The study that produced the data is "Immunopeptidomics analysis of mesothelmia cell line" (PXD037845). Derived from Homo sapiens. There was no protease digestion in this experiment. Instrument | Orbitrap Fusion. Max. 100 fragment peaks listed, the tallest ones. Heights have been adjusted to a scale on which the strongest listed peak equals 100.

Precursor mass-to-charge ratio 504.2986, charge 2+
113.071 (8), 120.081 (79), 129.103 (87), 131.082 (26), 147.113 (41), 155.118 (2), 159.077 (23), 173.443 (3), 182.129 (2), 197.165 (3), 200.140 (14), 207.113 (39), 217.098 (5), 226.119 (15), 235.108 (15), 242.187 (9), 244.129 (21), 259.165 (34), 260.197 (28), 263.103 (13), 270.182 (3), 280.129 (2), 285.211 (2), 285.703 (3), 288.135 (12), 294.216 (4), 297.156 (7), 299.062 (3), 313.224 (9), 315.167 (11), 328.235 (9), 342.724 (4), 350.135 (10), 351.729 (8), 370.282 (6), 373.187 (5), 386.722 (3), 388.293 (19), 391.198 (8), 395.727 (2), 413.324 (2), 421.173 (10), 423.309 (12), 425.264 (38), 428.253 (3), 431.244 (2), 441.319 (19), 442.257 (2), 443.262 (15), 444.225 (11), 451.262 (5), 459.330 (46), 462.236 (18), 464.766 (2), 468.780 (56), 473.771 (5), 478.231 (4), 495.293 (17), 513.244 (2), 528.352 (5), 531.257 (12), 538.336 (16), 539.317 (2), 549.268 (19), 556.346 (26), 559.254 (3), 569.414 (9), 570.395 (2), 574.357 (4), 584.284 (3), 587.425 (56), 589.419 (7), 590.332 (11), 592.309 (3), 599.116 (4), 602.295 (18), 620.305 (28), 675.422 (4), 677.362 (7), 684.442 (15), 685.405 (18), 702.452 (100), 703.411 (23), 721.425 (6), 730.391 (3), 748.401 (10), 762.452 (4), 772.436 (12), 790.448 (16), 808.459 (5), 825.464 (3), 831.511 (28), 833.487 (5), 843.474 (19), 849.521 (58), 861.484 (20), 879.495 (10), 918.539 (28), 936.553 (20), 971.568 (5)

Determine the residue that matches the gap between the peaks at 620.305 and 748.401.
gap=128.096; residue=lysine (K); residue mass=128.095

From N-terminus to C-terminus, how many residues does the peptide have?
9 residues.

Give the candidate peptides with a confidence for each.
ASFDKAKLK
Probability: 99%

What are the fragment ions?
120.081 (immonium F); 129.103 (y1-H2O); 131.082 (a2); 147.113 (y1); 159.077 (b2); 200.140 (internal-KA); 207.113 (internal-SF-CO); 217.098 (internal-SF-H2O); 235.108 (internal-SF); 242.187 (y2-H2O); 244.129 (internal-DK); 260.197 (y2); 263.103 (internal-FD); 285.703 (y5-NH3++); 288.135 (b3-H2O); 294.216 (y5++); 313.224 (internal-AKL); 315.167 (internal-DKA); 328.235 (internal-KAK); 342.724 (y6-H2O++); 350.135 (internal-SFD); 351.729 (y6++); 370.282 (y3-H2O); 388.293 (y3); 391.198 (internal-FDK); 421.173 (b4); 425.264 (y7++); 431.244 (b8++); 441.319 (y4-H2O); 443.262 (internal-DKAK); 459.330 (y4); 462.236 (internal-FDKA); 468.780 (y8++); 478.231 (internal-SFDK); 495.293 (prec-H2O++); 531.257 (b5-H2O); 549.268 (b5); 570.395 (y5-NH3); 587.425 (y5); 592.309 (a6); 602.295 (b6-H2O); 620.305 (b6); 684.442 (y6-H2O); 702.452 (y6); 730.391 (b7-H2O); 748.401 (b7); 831.511 (y7-H2O); 833.487 (a8); 843.474 (b8-H2O); 849.521 (y7); 861.484 (b8); 918.539 (y8-H2O); 936.553 (y8)

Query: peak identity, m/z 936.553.
The peak at m/z 936.553 belongs to y8, i.e. the last 8 residues (SFDKAKLK), charge 1+.